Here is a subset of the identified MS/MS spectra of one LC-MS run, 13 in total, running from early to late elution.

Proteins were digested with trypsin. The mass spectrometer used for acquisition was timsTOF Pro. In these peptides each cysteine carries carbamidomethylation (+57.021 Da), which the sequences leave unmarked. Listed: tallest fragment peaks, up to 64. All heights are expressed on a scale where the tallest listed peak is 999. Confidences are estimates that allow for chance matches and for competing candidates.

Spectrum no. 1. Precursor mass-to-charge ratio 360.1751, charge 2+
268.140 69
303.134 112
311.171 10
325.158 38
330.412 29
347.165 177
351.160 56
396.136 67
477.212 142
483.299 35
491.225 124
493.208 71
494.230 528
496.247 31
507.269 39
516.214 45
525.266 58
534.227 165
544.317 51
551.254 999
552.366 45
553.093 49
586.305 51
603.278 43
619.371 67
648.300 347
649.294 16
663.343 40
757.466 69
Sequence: APGFGDR
Posterior probability: 99%
Could also be: n/a
PTMs: none; Theoretical neutral mass: 718.3398 Da; Matched intensity: 66%
Peak labels:
347.165 → y3+
477.212 → y4-NH3+
494.230 → y4+
534.227 → y5-NH3+
551.254 → y5+
648.300 → y6+

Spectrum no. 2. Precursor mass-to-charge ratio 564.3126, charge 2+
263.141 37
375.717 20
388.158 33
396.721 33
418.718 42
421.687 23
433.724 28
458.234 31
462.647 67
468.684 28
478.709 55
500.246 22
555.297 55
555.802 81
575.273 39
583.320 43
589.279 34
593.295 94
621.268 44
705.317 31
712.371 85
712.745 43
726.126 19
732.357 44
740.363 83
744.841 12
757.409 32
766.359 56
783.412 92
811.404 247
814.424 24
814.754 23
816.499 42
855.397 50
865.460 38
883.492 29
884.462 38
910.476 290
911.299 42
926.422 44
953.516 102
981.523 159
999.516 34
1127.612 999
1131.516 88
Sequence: RVYSSFAVAK
Posterior probability: 95%
Could also be: n/a
PTMs: none; Theoretical neutral mass: 1126.6135 Da; Matched intensity: 64%
Peak labels:
555.297 → parent-H2O++
555.802 → parent-NH3++
593.295 → b5+
712.371 → a6+
740.363 → b6+
783.412 → a7+
811.404 → b7+
910.476 → b8+
953.516 → y9-H2O+
981.523 → b9+
1127.612 → parent+

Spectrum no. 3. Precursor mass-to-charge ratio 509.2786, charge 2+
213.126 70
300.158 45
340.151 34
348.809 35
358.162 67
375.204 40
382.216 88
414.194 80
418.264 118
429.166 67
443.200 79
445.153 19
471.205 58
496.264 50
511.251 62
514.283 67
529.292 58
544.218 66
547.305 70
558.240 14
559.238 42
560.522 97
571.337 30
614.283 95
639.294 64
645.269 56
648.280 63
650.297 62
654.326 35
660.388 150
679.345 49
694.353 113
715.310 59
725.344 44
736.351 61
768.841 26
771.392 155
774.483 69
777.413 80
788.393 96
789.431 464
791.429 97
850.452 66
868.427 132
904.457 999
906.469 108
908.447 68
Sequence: LDEAESLLK
Posterior probability: 99%
Could also be: n/a
PTMs: none; Theoretical neutral mass: 1016.5390 Da; Matched intensity: 40%
Peak labels:
340.151 → b3-H2O+
358.162 → b3+
445.153 → int(DEAE)
558.240 → b5+
571.337 → y5-H2O+
645.269 → b6+
660.388 → y6+
789.431 → y7+
904.457 → y8+

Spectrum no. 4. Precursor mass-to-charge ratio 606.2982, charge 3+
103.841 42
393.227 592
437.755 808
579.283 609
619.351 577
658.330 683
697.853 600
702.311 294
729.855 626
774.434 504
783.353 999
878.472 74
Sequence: SGTLPTHQIVGM[Oxidation]GEAFR
Posterior probability: 90%
Could also be: n/a
PTMs: oxidation on M12; Theoretical neutral mass: 1815.8938 Da; Matched intensity: 44%
Peak labels:
393.227 → y3+
579.283 → y5+
729.855 → y13++
783.353 → y7+

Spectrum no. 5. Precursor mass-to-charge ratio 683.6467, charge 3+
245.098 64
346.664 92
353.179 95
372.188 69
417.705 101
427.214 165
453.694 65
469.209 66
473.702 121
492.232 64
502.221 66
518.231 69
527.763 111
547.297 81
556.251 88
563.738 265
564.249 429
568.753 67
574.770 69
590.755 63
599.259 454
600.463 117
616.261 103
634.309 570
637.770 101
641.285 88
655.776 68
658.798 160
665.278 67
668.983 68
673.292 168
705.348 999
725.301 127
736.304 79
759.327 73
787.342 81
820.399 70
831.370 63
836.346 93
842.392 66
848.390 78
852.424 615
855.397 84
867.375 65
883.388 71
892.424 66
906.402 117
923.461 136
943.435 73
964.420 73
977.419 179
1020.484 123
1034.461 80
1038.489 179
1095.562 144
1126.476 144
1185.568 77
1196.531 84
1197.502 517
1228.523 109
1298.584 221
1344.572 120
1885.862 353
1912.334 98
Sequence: YGFTREEQDAFASASQNK
Posterior probability: 99%
Could also be: n/a
PTMs: none; Theoretical neutral mass: 2047.9235 Da; Matched intensity: 56%
Peak labels:
353.179 → y7++
372.188 → y3-NH3+
417.705 → y8-H2O++
469.209 → b4+
563.738 → b9++
574.770 → y11-H2O++
590.755 → b10-NH3++
599.259 → b10++
634.309 → y6+
705.348 → y7+
787.342 → b14++
852.424 → y8+
855.397 → a7+
883.388 → b7+
906.402 → y16-NH3++
923.461 → y9+
943.435 → y17++
1020.484 → y10-H2O+
1038.489 → y10+
1126.476 → b9+
1197.502 → b10+
1344.572 → b11+
1885.862 → y17+

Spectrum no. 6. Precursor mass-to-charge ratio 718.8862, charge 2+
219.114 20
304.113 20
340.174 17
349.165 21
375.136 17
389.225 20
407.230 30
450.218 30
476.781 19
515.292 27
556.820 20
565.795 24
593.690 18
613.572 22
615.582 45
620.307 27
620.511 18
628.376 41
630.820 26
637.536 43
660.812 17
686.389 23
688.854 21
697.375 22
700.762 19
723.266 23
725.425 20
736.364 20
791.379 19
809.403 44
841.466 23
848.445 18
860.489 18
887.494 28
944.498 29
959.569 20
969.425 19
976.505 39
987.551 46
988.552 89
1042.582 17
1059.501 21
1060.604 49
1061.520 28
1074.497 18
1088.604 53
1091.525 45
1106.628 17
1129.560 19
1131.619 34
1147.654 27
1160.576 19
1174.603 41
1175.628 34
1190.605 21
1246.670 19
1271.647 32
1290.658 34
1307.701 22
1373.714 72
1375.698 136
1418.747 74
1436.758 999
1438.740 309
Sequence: SASIRIPYVTSDK
Posterior probability: 90%
Could also be: n/a
PTMs: none; Theoretical neutral mass: 1435.7671 Da; Matched intensity: 44%
Peak labels:
349.165 → y3+
450.218 → y4+
515.292 → b5+
628.376 → b6+
725.425 → b7+
791.379 → y7-H2O+
809.403 → y7+
987.551 → b9+
1060.604 → a10+
1088.604 → b10+
1175.628 → b11+
1290.658 → b12+
1436.758 → parent+

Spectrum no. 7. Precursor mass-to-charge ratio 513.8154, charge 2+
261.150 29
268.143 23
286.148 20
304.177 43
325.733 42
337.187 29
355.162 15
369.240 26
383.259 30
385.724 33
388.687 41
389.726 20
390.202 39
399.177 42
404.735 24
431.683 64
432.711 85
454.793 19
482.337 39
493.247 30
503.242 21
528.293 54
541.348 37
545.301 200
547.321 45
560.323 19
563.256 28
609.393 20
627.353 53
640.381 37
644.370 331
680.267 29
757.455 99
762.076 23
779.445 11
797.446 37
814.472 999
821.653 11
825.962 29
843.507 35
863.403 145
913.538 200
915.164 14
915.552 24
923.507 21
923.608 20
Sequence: LVGLVLEQR
Posterior probability: 99%
Could also be: n/a
PTMs: none; Theoretical neutral mass: 1025.6233 Da; Matched intensity: 62%
Peak labels:
286.148 → y2-NH3+
383.259 → b4+
482.337 → b5+
545.301 → y4+
627.353 → y5-NH3+
644.370 → y5+
757.455 → y6+
797.446 → y7-NH3+
814.472 → y7+
913.538 → y8+

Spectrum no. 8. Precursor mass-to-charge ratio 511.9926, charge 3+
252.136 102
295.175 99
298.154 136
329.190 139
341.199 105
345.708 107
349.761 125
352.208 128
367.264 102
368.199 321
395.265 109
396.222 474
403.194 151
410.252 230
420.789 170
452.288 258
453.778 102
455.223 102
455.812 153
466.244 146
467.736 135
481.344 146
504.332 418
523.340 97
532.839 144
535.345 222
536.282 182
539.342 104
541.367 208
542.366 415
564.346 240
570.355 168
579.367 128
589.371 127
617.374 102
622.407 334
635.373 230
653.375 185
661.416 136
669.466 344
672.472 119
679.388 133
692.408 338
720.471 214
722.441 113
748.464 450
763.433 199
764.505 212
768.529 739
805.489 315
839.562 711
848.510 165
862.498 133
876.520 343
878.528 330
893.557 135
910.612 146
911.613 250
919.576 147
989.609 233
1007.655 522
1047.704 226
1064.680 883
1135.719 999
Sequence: LVSVAGPAAVKPAIIK
Posterior probability: 99%
Could also be: n/a
PTMs: none; Theoretical neutral mass: 1532.9654 Da; Matched intensity: 39%
Peak labels:
395.265 → int(PAII)
452.288 → b5-H2O+
455.812 → y9++
504.332 → y10++
532.839 → y11++
541.367 → y5+
564.346 → int(PAAVKP)
661.416 → y14++
669.466 → y6+
768.529 → y7+
839.562 → y8+
910.612 → y9+
1007.655 → y10+
1064.680 → y11+
1135.719 → y12+

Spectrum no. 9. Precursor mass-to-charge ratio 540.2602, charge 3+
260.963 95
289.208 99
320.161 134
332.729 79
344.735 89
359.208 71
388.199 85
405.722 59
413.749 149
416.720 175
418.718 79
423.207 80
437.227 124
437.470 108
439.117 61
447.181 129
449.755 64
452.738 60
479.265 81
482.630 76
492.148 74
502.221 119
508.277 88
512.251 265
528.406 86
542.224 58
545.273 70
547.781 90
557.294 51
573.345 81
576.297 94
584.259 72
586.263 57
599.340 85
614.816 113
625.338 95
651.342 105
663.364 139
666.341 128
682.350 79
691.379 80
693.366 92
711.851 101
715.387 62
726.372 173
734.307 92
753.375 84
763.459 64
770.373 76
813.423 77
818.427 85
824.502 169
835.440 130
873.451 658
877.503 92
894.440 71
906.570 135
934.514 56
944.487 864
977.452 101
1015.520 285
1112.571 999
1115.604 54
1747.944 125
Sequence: IDYDPAAFTLHAER
Posterior probability: 90%
Could also be: n/a
PTMs: none; Theoretical neutral mass: 1617.7787 Da; Matched intensity: 43%
Peak labels:
437.227 → y7++
447.181 → int(YDPA)
512.251 → y4+
547.781 → y10-H2O++
625.338 → y5+
726.372 → y6+
873.451 → y7+
944.487 → y8+
1015.520 → y9+
1112.571 → y10+

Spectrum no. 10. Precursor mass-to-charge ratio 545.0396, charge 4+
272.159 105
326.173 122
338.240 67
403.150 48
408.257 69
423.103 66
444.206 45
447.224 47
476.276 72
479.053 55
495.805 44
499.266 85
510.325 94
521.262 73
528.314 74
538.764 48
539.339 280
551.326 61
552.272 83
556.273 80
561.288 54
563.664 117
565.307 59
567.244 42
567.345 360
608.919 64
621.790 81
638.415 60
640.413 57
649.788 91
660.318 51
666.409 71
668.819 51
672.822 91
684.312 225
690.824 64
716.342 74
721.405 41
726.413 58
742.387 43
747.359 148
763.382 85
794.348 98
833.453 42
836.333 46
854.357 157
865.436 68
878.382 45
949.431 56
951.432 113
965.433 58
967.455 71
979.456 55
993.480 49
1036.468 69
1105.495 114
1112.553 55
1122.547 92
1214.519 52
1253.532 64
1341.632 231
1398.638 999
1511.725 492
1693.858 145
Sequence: KLPDLVLGTEDNRYSLSEK
Posterior probability: 90%
Could also be: n/a
PTMs: none; Theoretical neutral mass: 2176.1376 Da; Matched intensity: 40%
Peak labels:
272.159 → int(LGT)
476.276 → y4+
556.273 → y9++
567.345 → b5+
666.409 → b6+
690.824 → y12-H2O++
747.359 → y13-H2O++
865.436 → y7-NH3+
1341.632 → y11+
1398.638 → y12+
1511.725 → y13+

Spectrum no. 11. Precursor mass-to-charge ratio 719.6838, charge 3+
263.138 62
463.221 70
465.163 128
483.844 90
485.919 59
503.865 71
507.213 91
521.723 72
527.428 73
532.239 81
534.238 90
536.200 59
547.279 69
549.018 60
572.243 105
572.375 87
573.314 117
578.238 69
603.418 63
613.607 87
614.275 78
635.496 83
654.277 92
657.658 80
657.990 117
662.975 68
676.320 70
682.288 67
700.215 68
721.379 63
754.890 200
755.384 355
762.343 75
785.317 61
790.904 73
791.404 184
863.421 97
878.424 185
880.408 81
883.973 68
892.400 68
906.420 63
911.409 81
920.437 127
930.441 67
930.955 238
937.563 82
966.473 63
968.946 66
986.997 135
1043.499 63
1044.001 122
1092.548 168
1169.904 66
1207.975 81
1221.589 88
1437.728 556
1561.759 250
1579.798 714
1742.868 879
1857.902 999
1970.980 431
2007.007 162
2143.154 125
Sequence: ADIDYAAYEAHTTYGVIGVK
Posterior probability: 90%
Could also be: n/a
PTMs: none; Theoretical neutral mass: 2156.0426 Da; Matched intensity: 47%
Peak labels:
572.375 → y6+
573.314 → y11++
578.238 → b5+
754.890 → y14++
863.421 → y16-NH3++
920.437 → y17-H2O++
1043.499 → y19++
1044.001 → y19++ 13C
1437.728 → y13+
1579.798 → y15+
1742.868 → y16+
1857.902 → y17+
1970.980 → y18+

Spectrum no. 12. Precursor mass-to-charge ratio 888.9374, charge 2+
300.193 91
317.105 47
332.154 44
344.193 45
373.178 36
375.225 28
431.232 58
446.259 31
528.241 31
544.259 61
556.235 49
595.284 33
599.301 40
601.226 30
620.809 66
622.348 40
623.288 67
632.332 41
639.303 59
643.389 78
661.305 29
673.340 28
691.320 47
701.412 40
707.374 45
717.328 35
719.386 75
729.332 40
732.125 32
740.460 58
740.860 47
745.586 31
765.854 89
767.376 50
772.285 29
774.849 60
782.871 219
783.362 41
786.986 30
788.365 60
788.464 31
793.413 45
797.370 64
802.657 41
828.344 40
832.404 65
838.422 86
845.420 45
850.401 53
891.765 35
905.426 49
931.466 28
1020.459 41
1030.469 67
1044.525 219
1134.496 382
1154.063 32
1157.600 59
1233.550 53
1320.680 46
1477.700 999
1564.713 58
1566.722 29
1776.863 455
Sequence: VISPFVNDCIADADLK
Posterior probability: 99%
Could also be: n/a
PTMs: only the fixed ones; Theoretical neutral mass: 1775.8764 Da; Matched intensity: 42%
Peak labels:
300.193 → b3+
375.225 → y3+
431.232 → int(SPFV)
446.259 → y4+
544.259 → y5-NH3+
632.332 → y6+
643.389 → b6+
782.871 → y14++
905.426 → y8+
1020.459 → y9+
1134.496 → y10+
1477.700 → y13+
1564.713 → y14+

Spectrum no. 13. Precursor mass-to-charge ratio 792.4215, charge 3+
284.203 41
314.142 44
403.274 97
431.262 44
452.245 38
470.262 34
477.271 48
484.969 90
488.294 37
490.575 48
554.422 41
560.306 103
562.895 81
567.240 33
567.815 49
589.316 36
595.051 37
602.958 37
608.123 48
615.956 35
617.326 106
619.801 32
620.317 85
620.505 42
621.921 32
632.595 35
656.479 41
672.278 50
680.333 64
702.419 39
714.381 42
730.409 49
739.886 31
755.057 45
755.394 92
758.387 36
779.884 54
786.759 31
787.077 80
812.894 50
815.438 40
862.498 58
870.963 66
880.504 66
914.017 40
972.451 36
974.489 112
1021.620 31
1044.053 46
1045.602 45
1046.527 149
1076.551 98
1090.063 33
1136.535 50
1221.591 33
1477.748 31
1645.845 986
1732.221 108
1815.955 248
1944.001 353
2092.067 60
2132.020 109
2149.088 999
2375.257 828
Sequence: LIGFEGIPASTEDAIKLPQGYR
Posterior probability: 90%
Could also be: n/a
PTMs: none; Theoretical neutral mass: 2374.2533 Da; Matched intensity: 61%
Peak labels:
431.262 → b4+
560.306 → b5+
617.326 → b6+
620.317 → y5+
702.419 → a7+
730.409 → b7+
786.759 → parent-NH3+++
870.963 → y16-H2O++
880.504 → b9-H2O+
1045.602 → y9+
1046.527 → y19++
1477.748 → y13+
1645.845 → y15+
1815.955 → y17+
2092.067 → y19+
2132.020 → y20-NH3+
2149.088 → y20+
2375.257 → parent+